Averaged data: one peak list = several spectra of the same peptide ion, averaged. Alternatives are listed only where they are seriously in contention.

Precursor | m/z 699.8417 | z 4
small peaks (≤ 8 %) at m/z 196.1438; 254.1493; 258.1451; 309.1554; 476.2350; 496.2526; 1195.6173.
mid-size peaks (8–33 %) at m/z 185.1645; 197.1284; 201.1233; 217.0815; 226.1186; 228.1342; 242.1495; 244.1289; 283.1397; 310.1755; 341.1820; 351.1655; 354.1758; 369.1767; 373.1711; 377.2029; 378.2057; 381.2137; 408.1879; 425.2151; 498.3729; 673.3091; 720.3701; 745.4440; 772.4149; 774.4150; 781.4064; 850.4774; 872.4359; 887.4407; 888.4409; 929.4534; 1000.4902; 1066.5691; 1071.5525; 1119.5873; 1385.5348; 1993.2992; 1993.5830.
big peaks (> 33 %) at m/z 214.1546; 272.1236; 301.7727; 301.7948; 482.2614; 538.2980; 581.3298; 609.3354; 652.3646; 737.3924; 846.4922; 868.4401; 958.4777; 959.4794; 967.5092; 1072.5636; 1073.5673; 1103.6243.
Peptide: GPQAALAQIS(+79.97)GLDANNEVVSEAVTAYK
Confidence: high
Alternative assignments: none in contention
Theoretical neutral mass: 2795.3379 Da; Order not fixed by the main ion series: G1-Q3, S10-N16, Y26-K27
Annotated peaks: 868.4401 -> y8, 967.5092 -> y9, 538.2980 -> b6, 482.2614 -> y4, 737.3924 -> b8, 609.3354 -> b7, 652.3646 -> y6, 581.3298 -> y5, 310.1755 -> y2, 425.2151 -> b5, 781.4064 -> y7, 1066.5691 -> y10, 354.1758 -> b4, 381.2137 -> y3, 850.4774 -> b9, 720.3701 -> b8-NH3, 408.1879 -> b5-NH3, 283.1397 -> b3, 1195.6173 -> y11

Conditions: Taxonomy: Escherichia coli. Fragmentation type: HCD.